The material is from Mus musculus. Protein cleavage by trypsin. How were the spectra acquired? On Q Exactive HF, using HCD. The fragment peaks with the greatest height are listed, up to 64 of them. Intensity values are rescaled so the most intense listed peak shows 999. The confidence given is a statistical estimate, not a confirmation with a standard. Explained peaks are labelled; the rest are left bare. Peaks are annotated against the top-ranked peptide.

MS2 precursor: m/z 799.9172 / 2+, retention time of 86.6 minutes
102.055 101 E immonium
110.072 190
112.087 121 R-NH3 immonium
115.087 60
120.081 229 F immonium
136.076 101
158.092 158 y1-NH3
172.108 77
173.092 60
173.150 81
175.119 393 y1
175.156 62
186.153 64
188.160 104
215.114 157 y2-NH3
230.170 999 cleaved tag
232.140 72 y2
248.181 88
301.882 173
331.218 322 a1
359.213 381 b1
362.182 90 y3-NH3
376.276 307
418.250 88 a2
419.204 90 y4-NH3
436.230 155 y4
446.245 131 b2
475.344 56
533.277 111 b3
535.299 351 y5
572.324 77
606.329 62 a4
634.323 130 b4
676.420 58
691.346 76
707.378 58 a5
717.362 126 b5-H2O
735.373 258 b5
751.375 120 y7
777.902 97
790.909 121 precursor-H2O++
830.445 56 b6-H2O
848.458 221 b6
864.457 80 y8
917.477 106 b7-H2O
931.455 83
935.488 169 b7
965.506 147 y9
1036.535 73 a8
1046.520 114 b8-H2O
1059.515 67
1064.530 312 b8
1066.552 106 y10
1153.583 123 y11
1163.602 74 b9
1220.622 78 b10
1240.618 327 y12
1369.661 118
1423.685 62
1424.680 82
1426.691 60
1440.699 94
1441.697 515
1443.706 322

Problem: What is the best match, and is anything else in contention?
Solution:
- [TMT6plex]-ESSTTLSEVGFGR 99%

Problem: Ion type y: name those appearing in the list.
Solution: y1, y2, y4, y5, y7, y8, y9, y10, y11 and y12.

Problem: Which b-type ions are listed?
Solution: b1, b2, b3, b4, b5, b6, b7, b8, b9 and b10.